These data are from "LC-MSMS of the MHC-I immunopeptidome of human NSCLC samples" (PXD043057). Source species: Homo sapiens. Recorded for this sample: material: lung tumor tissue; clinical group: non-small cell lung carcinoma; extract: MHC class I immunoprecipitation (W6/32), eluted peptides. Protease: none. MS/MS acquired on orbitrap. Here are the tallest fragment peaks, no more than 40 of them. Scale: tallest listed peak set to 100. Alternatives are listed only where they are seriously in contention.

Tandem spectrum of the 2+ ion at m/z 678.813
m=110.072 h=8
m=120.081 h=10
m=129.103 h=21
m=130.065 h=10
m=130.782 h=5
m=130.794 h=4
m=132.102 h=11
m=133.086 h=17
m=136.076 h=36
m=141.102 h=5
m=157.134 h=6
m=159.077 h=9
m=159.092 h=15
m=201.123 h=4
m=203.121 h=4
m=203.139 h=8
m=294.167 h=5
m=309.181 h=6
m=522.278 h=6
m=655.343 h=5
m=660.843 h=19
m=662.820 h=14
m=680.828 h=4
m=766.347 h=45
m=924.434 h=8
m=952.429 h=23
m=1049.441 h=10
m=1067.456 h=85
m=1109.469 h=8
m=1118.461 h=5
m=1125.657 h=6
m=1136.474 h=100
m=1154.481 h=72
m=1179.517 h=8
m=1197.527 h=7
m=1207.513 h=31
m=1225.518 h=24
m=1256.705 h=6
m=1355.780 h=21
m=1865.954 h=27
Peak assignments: {"y1": 132.102, "y2": 203.139, "b2": 294.167, "b4": 522.278, "b6": 766.347, "b7": 952.429, "b8": 1067.456, "b9": 1154.481, "b10": 1225.518, "b8-H2O": 1049.441, "b9-H2O": 1136.474, "b10-H2O": 1207.513, "a7": 924.434, "a10": 1197.527, "int(SA)": 159.077, "immonium H": 110.072, "immonium W": 159.092}
First choice: HRLDEDWDSAL 99%
Formula: C58H85N17O21
Calculated mass: 1355.6106 Da
Matched intensity: 65%
Backbone bonds with an ion: 7 of 10
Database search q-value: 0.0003
Protein's organism: Homo sapiens